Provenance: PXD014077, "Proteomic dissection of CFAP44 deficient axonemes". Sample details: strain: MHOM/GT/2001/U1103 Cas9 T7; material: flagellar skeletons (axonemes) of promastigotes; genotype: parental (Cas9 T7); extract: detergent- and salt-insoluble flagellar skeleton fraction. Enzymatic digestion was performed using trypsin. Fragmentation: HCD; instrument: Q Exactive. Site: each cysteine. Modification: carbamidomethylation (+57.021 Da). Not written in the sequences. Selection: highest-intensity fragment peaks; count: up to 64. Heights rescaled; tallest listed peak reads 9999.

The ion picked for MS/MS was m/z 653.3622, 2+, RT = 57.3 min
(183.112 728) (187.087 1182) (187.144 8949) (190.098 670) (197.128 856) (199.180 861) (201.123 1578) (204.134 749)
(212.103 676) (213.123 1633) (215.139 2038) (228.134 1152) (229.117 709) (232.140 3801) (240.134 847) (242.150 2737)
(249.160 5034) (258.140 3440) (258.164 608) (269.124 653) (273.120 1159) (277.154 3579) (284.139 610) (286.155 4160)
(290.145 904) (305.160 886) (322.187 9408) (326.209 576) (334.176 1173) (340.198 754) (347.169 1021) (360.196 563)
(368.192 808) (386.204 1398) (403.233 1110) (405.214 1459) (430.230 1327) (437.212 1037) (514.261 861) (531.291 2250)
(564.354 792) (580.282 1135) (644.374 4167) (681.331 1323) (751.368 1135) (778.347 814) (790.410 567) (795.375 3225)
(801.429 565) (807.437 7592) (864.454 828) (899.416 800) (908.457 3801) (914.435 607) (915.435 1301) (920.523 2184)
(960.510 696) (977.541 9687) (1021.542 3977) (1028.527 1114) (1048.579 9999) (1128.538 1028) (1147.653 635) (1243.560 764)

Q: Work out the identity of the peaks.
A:
mz,ion
290.145,y2
403.233,y3
531.291,y4
644.374,y5
807.437,y6
920.523,y7
977.541,y8
1048.579,y9
1147.653,y10
258.140,b3
386.204,b5
273.120,y2-NH3
514.261,y4-NH3
790.410,y6-NH3
960.510,y8-NH3
240.134,b3-H2O
368.192,b5-H2O
228.134,int GVA
242.150,int AGL
334.176,int GLY
405.214,int YLQ

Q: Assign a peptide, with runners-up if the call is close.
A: TGVAGLYLQLDR (99%)

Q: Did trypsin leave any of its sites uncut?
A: There are none.

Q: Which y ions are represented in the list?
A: y2, y3, y4, y5, y6, y7, y8, y9 and y10.

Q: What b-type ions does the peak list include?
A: b3 and b5.

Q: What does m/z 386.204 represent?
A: Ion: b5. m/z: 386.204. Corresponds to the first 5 residues (TGVAG), charge 1+.